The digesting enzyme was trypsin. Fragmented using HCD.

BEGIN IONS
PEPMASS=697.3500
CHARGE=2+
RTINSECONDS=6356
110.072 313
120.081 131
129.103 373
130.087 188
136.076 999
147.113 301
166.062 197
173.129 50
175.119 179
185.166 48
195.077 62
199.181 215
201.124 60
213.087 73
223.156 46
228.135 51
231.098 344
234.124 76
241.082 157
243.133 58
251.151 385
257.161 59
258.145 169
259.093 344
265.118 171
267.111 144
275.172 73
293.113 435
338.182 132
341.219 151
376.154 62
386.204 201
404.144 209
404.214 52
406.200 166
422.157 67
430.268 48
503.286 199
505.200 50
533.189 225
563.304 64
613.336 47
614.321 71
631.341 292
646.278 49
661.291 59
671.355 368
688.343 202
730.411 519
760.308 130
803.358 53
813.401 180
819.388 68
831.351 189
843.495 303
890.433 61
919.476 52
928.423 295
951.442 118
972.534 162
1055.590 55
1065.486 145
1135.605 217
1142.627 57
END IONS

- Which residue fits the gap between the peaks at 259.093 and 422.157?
  For a gap of 163.064, the match is tyrosine (Y), with residue mass 163.063.

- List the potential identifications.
  EEYQ(deam)LVQVEQK
Est. probability: 99%

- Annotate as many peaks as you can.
  y1-H2O 129.10, y1-NH3 130.09, imm. Y 136.08, y1 147.11, int(VQ) 228.14, a2 231.10, b2-H2O 241.08, int(Q(deam)L) 243.13, y2-H2O 257.16, y2-NH3 258.15, b2 259.09, int(EY-CO) 265.12, y2 275.17, int(EY) 293.11, int(LVQ) 341.22, y3-H2O 386.20, b3-H2O 404.14, y3 404.21, int(YQ(deam)L) 406.20, b3 422.16, y4 503.29, b4-H2O 533.19, y5-H2O 613.34, y5-NH3 614.32, y5 631.34, b5-H2O 646.28, precursor-H2O++ 688.34, y6 730.41, y7 843.50, y8 972.53, y9 1135.61

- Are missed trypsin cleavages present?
  None present.

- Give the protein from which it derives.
  Nucleolar RNA helicase 2 (DDX21, Q9NR30), residues 545 to 555.